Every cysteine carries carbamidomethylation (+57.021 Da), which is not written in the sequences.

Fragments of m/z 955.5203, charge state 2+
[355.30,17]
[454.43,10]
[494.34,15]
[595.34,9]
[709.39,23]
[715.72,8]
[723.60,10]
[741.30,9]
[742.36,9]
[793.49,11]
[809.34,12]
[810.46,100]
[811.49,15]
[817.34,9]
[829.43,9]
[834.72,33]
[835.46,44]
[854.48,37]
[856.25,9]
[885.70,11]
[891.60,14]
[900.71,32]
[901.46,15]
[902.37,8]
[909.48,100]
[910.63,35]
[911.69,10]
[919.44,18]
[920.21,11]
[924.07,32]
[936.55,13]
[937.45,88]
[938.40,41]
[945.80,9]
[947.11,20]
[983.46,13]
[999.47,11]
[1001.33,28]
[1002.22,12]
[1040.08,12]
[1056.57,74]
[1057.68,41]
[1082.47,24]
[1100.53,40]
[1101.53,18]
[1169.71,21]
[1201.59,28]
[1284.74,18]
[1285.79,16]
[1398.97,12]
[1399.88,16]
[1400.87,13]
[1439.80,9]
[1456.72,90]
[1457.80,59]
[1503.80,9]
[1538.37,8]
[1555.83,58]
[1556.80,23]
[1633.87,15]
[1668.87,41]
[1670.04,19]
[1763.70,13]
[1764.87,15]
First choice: IQLVGDDLFVTNTSFLK
Assignment confidence: 99%
Other candidates: n/a
Mods: none
Mass error: +3.3 ppm
Explained intensity: 60%
Bonds covered: 11 of 16
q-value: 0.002
Protein match: Enolase (eno, O51312)
Location: 311-327
Precursor neutral mass: 1909.026 Da
Assigned peaks:
[355.30,17] (b3)
[454.43,10] (b4)
[494.34,15] (y4 or b5-NH3)
[595.34,9] (y5)
[709.39,23] (y6)
[715.72,8] (?)
[723.60,10] (?)
[741.30,9] (b7)
[742.36,9] (?)
[793.49,11] (y7-NH3)
[809.34,12] (?)
[810.46,100] (y7)
[811.49,15] (y7 13C)
[817.34,9] (?)
[829.43,9] (?)
[834.72,33] (?)
[835.46,44] (?)
[854.48,37] (b8)
[856.25,9] (?)
[885.70,11] (?)
[891.60,14] (?)
[900.71,32] (?)
[901.46,15] (?)
[902.37,8] (?)
[909.48,100] (y8)
[910.63,35] (y8 13C)
[911.69,10] (?)
[919.44,18] (?)
[920.21,11] (?)
[924.07,32] (?)
[936.55,13] (?)
[937.45,88] (?)
[938.40,41] (?)
[945.80,9] (?)
[947.11,20] (?)
[983.46,13] (b9-H2O)
[999.47,11] (?)
[1001.33,28] (?)
[1002.22,12] (?)
[1040.08,12] (?)
[1056.57,74] (y9)
[1057.68,41] (y9 13C)
[1082.47,24] (?)
[1100.53,40] (b10)
[1101.53,18] (b10 13C)
[1169.71,21] (y10)
[1201.59,28] (b11)
[1284.74,18] (y11)
[1285.79,16] (y11 13C)
[1398.97,12] (?)
[1399.88,16] (?)
[1400.87,13] (?)
[1439.80,9] (?)
[1456.72,90] (y13)
[1457.80,59] (y13 13C)
[1503.80,9] (b14)
[1538.37,8] (?)
[1555.83,58] (y14)
[1556.80,23] (y14 13C)
[1633.87,15] (b15-NH3)
[1668.87,41] (y15)
[1670.04,19] (y15 13C)
[1763.70,13] (?)
[1764.87,15] (?)

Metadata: The analysed material came from Borreliella burgdorferi. Sample details: run type: fraction series; strain: B31-5A4; material: cell lysate; medium: BSK-II medium; extract: glycerol gradient 10-40% fraction; fraction: fraction 4. The proteins were cleaved with trypsin. Instrument and fragmentation method: LTQ Orbitrap Velos, CID. Fragment masses are of low resolution, good to about 0.5 m/z.